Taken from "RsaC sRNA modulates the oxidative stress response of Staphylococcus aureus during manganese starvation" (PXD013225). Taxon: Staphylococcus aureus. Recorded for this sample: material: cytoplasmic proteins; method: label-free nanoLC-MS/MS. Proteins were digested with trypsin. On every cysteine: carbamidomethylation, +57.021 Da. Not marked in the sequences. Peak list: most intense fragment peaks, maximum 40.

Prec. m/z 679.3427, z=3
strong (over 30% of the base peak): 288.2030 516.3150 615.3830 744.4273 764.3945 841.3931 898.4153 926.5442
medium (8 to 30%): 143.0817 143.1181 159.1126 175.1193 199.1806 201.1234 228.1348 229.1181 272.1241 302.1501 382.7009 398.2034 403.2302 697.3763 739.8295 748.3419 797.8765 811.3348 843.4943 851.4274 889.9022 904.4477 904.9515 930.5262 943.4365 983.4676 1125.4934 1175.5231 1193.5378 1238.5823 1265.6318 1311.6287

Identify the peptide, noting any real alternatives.
AAEELEKDGYSVEVIDLR
Match probability: 99%

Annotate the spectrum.
175.1193 y1
288.2030 y2
403.2302 y3
516.3150 y4
615.3830 y5
744.4273 y6
843.4943 y7
930.5262 y8
1265.6318 y11
697.3763 y12 2+
143.0817 b2
272.1241 b3
943.4365 b9
1193.5378 b11
1175.5231 b11-H2O
201.1234 int VE-CO
229.1181 int VE

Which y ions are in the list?
y1, y2, y3, y4, y5, y6, y7, y8, y11 and y12.

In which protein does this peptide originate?
Pyruvate dehydrogenase E1 component subunit beta (pdhB, P0A0A3), residues 220 to 237 (shared; other genes: 1).

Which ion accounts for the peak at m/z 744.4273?
The ion y6 gives the peak at m/z 744.4273; it corresponds to the last 6 residues (EVIDLR), charge 1+.

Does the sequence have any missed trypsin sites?
1 in total, after K7.